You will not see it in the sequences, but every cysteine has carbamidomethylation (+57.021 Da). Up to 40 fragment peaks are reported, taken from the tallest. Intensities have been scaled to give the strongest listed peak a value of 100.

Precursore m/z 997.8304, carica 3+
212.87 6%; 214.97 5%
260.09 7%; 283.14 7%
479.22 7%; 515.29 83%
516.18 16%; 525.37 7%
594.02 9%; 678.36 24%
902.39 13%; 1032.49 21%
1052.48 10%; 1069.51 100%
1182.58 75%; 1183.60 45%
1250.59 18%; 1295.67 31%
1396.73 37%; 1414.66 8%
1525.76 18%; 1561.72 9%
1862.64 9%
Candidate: QGDFKDEVILSAYETLINNYYPKDR, 90%
Mods: none | Calculated monoisotopic mass: 2990.4662 Da | Precursor error: +1.1 ppm | Bond coverage: 8 of 24
Assigned peaks: y_8 = 1069.51 | y_4 = 515.29 | y_9 = 1182.58 | y_11 = 1396.73 | y_10 = 1295.67 | y_5 = 678.36 | b_9 = 1032.49 | y_12 = 1525.76 | b_8-NH3 = 902.39 | y_8-NH3 = 1052.48

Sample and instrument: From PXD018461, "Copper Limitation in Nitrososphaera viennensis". Derived from Nitrososphaera viennensis EN76. Protease: trypsin. The mass spectrometer used for acquisition was Q Exactive Plus. These are deconvoluted peaks, so an ion of higher charge, the precursor included, can appear at its 1+ m/z.